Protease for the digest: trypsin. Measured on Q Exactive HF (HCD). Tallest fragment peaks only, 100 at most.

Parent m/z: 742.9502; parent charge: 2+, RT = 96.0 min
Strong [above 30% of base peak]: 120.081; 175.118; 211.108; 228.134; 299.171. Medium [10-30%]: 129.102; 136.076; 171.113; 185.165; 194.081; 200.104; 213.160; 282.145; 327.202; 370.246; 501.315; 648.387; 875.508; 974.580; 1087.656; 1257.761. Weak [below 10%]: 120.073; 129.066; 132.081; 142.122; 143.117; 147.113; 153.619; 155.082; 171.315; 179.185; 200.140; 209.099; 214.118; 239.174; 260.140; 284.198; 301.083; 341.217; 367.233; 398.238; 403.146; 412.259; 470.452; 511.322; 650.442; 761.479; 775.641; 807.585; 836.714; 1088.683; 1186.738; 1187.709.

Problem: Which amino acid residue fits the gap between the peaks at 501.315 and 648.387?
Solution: Difference 147.072, in line with phenylalanine (F) (residue mass 147.068).

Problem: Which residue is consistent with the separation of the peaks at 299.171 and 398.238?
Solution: The separation is 99.067, consistent with valine (V) at residue mass 99.068.

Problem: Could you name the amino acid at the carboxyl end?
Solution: Arginine (R)

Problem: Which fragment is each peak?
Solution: 175.118 y(1), 501.315 y(5), 648.387 y(6), 761.479 y(7), 875.508 y(8), 974.580 y(9), 1087.656 y(10), 1186.738 y(11), 1257.761 y(12), 228.134 b(2), 299.171 b(3), 398.238 b(4), 511.322 b(5), 370.246 y(3)-17, 211.108 b(2)-17, 282.145 b(3)-17, 200.140 a(2), 143.117 int(AV-28), 171.113 int(AV), 185.165 int(VL-28), 200.104 int(QA), 213.160 int(VL), 214.118 int(VN), 284.198 int(AVL), 327.202 int(LVN), 120.081 Imm-F

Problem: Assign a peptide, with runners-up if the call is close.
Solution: VQAVLVNIFGGIVR (secure, 99%)